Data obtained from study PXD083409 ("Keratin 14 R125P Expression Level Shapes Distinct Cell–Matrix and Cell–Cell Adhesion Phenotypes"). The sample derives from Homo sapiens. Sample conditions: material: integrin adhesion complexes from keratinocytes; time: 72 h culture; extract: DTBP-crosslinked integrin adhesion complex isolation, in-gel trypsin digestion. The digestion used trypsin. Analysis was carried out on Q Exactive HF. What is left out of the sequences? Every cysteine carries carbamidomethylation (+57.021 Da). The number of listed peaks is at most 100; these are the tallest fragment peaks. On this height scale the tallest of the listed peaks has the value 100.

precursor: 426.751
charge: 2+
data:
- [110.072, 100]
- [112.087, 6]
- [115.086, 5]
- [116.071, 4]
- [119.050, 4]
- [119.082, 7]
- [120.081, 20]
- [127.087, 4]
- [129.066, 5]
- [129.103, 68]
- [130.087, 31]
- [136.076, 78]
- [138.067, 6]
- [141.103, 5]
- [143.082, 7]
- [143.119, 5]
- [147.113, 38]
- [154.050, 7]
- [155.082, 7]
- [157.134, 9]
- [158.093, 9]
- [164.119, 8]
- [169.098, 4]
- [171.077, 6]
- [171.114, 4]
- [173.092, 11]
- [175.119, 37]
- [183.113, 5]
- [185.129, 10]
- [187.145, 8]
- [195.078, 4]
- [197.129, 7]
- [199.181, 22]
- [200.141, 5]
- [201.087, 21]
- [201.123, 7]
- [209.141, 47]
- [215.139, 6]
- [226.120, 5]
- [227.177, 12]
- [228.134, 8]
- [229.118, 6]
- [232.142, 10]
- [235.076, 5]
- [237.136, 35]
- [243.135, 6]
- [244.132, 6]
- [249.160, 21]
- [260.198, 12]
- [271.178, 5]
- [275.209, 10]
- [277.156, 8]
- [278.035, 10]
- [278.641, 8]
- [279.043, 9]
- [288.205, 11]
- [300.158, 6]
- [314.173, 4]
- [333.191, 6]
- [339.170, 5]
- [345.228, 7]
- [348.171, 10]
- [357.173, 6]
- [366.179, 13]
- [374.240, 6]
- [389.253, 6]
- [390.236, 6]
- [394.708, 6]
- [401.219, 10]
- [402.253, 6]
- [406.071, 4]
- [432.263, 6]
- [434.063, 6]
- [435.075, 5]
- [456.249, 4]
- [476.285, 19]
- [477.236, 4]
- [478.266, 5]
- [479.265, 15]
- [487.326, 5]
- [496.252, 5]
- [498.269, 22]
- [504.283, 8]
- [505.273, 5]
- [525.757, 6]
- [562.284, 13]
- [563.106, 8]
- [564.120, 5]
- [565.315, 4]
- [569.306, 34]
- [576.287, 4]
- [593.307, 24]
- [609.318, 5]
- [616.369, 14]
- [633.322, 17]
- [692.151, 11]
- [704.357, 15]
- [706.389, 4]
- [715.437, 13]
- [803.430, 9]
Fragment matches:
H immonium	110.072
y1-H2O	129.103
y1-NH3	130.087
y1	147.113
a2	209.141
b2	237.136
y2	260.198
b3-H2O	348.171
b3	366.179
y3	374.240
internal VELN	456.249
b4	479.265
y4	487.326
a5	565.315
b5	593.307
y5	616.369
b6	706.389
y6	715.437
Suggested sequence: HVELNLK - 0.99
Intensity explained: 36% | Protein match: Beta/gamma crystallin domain-containing protein 1 (CRYBG1, Q9Y4K1) | Position in protein: 647-653 | Measured neutral mass: 851.487 Da | Stretches of unproven order: none